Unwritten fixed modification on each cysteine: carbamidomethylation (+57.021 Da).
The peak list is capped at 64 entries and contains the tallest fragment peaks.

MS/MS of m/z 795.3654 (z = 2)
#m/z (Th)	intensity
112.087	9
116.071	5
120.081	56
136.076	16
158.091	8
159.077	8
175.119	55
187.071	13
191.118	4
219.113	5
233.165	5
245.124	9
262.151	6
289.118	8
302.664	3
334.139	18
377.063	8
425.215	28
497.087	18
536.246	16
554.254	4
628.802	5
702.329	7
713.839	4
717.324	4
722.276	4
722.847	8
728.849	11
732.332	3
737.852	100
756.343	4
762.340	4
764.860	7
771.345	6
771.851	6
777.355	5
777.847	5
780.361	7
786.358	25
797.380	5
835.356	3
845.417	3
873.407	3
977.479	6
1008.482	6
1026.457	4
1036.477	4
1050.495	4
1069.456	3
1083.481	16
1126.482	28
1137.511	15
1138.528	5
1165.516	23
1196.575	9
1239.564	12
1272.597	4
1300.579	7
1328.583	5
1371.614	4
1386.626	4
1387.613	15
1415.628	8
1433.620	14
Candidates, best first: no peptide assigned
Observed mass: 1588.716 Da

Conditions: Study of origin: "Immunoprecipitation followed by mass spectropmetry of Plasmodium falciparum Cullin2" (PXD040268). The sample was prepared from Plasmodium falciparum 3D7. Digest: trypsin. Spectra were recorded on Q Exactive HF using HCD fragmentation.